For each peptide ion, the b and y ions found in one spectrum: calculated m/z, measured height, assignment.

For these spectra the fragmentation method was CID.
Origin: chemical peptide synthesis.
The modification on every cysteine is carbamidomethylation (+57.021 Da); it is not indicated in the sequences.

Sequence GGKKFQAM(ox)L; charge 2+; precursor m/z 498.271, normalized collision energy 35
[864.440]=0.02 = b8
[753.396]=0.30 = y6
[717.404]=0.47 = b7
[646.367]=0.40 = b6
[625.301]=0.19 = y5
[518.309]=0.19 = b5
[478.233]=0.09 = y4
[469.760]=0.14 = y8^2
[441.249]=1.00 = y7^2
[432.723]=0.77 = b8^2
[377.202]=0.05 = y6^2
[371.240]=0.12 = b4
[359.206]=0.07 = b7^2
[350.174]=0.28 = y3
[279.137]=0.23 = y2
[243.145]=0.07 = b3

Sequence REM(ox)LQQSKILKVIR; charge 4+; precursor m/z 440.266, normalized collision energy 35
[802.388]=0.03 = b6
[741.535]=0.06 = y6
[686.392]=0.20 = b11^2
[674.329]=0.11 = b5
[663.435]=0.06 = y11^2
[628.450]=0.11 = y5
[622.345]=0.23 = b10^2
[606.893]=0.14 = y10^2
[565.803]=0.14 = b9^2
[546.270]=0.51 = b4
[542.864]=0.63 = y9^2
[534.652]=1.00 = y13^3
[528.648]=0.06 = b13^3
[515.366]=0.26 = y4
[509.261]=0.11 = b8^2
[491.638]=0.11 = y12^3
[490.954]=0.20 = b12^3
[478.834]=0.71 = y8^2
[435.318]=0.06 = y7^2
[433.186]=0.57 = b3
[415.232]=0.09 = b10^3
[404.931]=0.20 = y10^3
[401.697]=0.14 = b6^2
[387.271]=0.51 = y3
[371.271]=0.20 = y6^2
[362.245]=0.09 = y9^3
[337.668]=0.14 = b5^2
[314.729]=0.06 = y5^2
[288.203]=0.26 = y2
[286.151]=0.11 = b2
[273.639]=0.09 = b4^2
[258.187]=0.06 = y4^2
[217.097]=0.17 = b3^2
[194.139]=0.11 = y3^2
[175.119]=0.11 = y1

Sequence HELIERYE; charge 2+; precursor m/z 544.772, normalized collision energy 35
[951.478]=0.33 = y7
[941.484]=0.01 = b7
[822.436]=1.00 = y6
[778.421]=0.05 = b6
[709.352]=0.33 = y5
[622.320]=0.05 = b5
[596.267]=0.17 = y4
[493.277]=0.10 = b4
[476.243]=0.01 = y7^2
[471.246]=0.30 = b7^2
[467.225]=0.13 = y3
[411.721]=0.02 = y6^2
[389.714]=0.12 = b6^2
[380.193]=0.11 = b3
[355.179]=0.09 = y5^2
[311.124]=0.06 = y2
[267.109]=0.48 = b2
[247.142]=0.03 = b4^2

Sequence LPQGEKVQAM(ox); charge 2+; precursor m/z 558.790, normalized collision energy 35
[951.526]=0.09 = b9
[906.435]=0.08 = y8
[880.489]=0.10 = b8
[778.376]=0.25 = y7
[752.430]=0.04 = b7
[721.355]=0.03 = y6
[653.362]=0.04 = b6
[592.312]=0.05 = y5
[525.267]=0.05 = b5
[502.247]=1.00 = y9^2
[476.267]=0.04 = b9^2
[464.217]=0.02 = y4
[453.721]=0.08 = y8^2
[396.224]=0.01 = b4
[365.149]=0.02 = y3
[339.203]=0.02 = b3
[237.090]=0.08 = y2
[211.144]=0.03 = b2
[166.053]=0.03 = y1

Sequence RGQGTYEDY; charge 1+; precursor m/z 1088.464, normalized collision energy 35
[907.390]=1.00 = b8
[792.363]=0.16 = b7
[747.283]=0.01 = y6
[663.321]=0.05 = b6
[500.258]=0.01 = b5
[426.151]=0.01 = y3

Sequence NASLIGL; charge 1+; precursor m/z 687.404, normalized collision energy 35
[556.309]=0.39 = b6
[502.324]=0.06 = y5
[499.287]=1.00 = b5
[415.292]=0.04 = y4
[386.203]=0.27 = b4
[273.119]=0.01 = b3